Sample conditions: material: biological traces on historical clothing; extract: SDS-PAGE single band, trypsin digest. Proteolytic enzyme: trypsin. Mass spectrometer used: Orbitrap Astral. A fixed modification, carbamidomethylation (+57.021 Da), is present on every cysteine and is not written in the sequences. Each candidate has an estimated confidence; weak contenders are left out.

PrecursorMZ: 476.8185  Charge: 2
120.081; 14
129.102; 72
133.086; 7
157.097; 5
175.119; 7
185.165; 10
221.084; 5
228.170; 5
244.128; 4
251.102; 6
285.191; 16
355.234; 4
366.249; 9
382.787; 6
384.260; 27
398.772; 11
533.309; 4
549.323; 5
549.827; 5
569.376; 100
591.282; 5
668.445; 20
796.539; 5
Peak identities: 175.119 = y1 | 569.376 = y5 | 668.445 = y6 | 796.539 = y7 | 398.772 = y7 2+ | 157.097 = b2 | 285.191 = b3 | 384.260 = b4 | 366.249 = b4-H2O | 129.102 = a2 | 228.170 = int(VK)
Top hit: GVKVPVVVR
Estimated probability: 99%
Theoretical neutral mass: 951.6229 Da
Error: -0.5 ppm
Cleavages seen: 4 of 8
Cleavage: one end was not made by the enzyme